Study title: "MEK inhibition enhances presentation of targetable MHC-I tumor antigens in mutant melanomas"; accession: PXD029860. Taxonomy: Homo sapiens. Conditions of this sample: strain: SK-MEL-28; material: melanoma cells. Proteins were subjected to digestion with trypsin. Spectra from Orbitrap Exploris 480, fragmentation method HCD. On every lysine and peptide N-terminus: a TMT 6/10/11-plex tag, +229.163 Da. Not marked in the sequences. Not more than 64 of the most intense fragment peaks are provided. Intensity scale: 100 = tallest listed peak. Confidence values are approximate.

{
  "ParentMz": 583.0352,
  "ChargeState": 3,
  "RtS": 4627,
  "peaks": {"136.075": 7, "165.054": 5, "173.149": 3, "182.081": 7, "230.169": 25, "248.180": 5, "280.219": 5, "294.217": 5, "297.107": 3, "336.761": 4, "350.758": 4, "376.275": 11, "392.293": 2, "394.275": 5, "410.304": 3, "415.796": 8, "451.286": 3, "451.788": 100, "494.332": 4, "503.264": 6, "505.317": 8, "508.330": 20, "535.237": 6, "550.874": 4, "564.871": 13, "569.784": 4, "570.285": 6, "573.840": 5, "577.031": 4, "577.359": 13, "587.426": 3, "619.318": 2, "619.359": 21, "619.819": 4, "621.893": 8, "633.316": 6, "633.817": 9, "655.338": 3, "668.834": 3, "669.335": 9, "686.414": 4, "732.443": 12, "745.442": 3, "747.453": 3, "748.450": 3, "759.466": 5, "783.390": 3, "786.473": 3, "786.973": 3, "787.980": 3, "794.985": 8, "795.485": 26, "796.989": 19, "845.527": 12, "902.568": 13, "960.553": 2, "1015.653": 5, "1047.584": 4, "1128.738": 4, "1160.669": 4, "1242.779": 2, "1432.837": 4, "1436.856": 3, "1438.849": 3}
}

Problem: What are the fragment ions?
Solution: intact tag 230.169; b1++ 294.217; b2++ 350.758; y1 376.275; b3++ 394.275; b4++ 451.788; y2 505.317; b5++ 508.330; b6++ 564.871; precursor-H2O+++ 577.031; precursor-NH3+++ 577.359; b1 587.426; y3 619.359; b7++ 621.893; b8++ 686.414; y4 732.443; y5 845.527; b4 902.568; y6 960.553; b5 1015.653; y7 1047.584; b6 1128.738; y8 1160.669; b7 1242.779

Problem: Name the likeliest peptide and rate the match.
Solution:
- KLSDILNEK: almost certain

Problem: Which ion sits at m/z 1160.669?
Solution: It is y8 at m/z 1160.669: the last 8 residues (LSDILNEK), charge 1+.